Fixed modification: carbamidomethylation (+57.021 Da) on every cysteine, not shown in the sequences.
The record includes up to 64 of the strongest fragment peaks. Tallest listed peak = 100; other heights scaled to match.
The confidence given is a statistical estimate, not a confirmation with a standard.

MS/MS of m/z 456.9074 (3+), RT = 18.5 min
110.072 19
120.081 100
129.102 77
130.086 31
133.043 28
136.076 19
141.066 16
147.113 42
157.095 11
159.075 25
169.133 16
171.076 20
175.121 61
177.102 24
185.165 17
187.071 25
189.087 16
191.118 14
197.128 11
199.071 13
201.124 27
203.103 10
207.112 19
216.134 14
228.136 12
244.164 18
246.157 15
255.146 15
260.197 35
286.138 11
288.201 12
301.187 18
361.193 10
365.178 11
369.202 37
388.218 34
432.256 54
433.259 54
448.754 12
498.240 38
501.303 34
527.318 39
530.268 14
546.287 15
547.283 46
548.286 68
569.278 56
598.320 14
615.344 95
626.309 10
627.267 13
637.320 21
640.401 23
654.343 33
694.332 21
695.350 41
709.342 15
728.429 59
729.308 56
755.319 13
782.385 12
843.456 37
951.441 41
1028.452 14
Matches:
1. KLVDALCAEGHR, probability 99%
Formula: C57H97N19O18S
Calculated monoisotopic mass: 1367.6980 Da
Bonds covered: 7 of 11
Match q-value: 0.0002
From protein: dTMP kinase (DTYMK, F1MJB1)
Location: 41-52
Organism: Bos taurus
Measured neutral mass: 1367.700 Da
Residues the ladder does not order: K1-V3, D4-A5, G10-H11
Marked peaks:
ion	m/z
imm(H)	110.072
imm(C(cam))	133.043
y1	175.121
y3	369.202
y4	498.240
b5	527.318
y5	569.278
b6	640.401
y6	729.308
y9	1028.452
Probably mixed in: ADINISGPK (2+), giving y1 147.113, b2 187.071, y2 244.164, y3 301.187, y4 388.218, y5 501.303, y6 615.344, y7 728.429, y8 843.456

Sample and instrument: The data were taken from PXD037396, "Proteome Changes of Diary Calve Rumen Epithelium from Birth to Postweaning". Sample species: Bos taurus. Sample conditions: strain: Holstein; material: rumen epithelium. Peptides were produced with trypsin as the protease. Fragmentation: HCD; instrument: Q Exactive HF.